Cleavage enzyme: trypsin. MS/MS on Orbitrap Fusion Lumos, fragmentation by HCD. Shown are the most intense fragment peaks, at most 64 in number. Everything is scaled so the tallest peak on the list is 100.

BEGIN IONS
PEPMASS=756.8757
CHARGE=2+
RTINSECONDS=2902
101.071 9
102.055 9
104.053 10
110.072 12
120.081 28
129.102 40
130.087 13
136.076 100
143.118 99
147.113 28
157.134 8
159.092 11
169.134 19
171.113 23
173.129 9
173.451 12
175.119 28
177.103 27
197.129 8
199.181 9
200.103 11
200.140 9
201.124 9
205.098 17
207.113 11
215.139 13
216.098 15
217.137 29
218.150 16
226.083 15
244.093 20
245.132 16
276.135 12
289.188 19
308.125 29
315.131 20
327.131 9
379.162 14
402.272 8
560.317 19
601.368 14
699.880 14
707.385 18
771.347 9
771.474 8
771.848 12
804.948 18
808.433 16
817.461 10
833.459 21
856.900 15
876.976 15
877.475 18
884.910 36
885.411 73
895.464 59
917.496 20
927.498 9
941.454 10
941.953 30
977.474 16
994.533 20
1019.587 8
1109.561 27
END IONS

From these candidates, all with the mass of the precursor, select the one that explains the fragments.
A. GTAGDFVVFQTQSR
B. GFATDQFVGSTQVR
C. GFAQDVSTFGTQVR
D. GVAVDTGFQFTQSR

Which one? C, GFAQDVSTFGTQVR. Ion types: b and y; matched: 1 for A, 3 for B, 9 for C and 1 for D.

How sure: 0.99
Peaks accounted for: immonium Q 101.071, immonium F 120.081, y1 175.119, a2 177.103, b2 205.098, b3 276.135, AQD internal 315.131, y5 560.317, y6 707.385, y7 808.433, y8 895.464, y9 994.533, y10 1109.561